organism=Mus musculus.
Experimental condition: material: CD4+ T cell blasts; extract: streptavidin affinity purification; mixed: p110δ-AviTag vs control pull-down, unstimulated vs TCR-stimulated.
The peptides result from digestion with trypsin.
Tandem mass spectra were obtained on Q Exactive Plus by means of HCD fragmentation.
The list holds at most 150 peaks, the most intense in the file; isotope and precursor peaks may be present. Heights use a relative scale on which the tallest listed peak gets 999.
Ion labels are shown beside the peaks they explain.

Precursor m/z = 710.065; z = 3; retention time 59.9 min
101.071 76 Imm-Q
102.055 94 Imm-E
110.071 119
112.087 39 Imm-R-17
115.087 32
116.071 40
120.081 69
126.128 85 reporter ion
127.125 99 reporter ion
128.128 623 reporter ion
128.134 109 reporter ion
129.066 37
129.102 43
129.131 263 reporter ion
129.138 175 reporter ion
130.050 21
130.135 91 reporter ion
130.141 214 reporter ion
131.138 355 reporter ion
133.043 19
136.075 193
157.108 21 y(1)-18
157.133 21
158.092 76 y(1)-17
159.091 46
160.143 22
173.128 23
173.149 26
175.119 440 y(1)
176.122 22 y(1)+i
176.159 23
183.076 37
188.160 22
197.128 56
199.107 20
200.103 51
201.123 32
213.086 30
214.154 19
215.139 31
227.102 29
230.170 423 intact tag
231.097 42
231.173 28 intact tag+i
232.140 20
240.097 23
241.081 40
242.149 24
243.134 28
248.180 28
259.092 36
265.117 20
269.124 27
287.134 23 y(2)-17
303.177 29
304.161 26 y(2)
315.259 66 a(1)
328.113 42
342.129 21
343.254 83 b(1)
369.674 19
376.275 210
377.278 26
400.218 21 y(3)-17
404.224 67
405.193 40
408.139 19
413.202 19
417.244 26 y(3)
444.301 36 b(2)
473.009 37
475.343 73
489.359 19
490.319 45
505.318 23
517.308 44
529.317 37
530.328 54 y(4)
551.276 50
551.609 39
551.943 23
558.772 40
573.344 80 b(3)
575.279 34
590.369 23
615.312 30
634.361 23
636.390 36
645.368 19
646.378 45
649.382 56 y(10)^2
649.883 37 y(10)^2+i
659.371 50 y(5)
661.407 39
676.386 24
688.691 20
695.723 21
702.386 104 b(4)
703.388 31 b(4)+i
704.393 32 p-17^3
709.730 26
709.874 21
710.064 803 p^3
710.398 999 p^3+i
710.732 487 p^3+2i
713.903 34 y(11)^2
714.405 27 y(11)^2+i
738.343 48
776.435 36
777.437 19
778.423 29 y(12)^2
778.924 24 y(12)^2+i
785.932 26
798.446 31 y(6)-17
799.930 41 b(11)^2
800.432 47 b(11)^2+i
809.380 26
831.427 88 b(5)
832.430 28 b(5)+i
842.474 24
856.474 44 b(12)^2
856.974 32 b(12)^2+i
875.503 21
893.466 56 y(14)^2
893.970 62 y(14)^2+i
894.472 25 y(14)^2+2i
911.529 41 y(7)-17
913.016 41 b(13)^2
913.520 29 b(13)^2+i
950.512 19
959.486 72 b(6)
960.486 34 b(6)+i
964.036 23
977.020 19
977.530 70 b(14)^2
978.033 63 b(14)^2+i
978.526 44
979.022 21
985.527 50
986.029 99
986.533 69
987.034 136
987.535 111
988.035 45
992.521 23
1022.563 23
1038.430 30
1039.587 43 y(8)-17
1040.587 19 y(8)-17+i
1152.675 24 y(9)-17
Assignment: (+229.16)-ITEEEQLQLREILER, probability 99%
Formula: C89[13C]4H159N24[15N]O31; Calculated mass: 2127.1738 Da; Intensity explained: 67%; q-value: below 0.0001